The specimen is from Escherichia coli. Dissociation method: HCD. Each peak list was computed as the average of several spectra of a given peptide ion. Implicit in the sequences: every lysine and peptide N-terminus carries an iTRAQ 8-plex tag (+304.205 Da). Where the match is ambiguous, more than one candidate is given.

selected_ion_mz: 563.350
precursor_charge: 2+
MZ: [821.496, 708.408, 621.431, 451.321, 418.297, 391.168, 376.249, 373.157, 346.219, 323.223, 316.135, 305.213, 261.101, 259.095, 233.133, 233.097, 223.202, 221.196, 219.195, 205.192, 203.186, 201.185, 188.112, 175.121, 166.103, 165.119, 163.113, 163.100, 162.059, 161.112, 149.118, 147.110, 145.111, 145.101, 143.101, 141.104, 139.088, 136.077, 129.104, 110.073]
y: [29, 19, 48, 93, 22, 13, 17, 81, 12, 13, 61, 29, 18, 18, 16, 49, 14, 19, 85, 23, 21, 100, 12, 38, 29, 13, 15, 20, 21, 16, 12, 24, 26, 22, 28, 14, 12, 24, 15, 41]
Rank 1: ISVALYR (90%)
Modified residues: only the fixed ones; Theoretical neutral mass: 1124.6860 Da; Matched intensity: 11%; Protein's organism: Escherichia coli; Order not fixed by the main ion series: S2-Y6
Fragment assignments: 175.12 is y1, 305.21 is intact tag, 136.08 is imm Y, 418.30 is b1, 708.41 is y6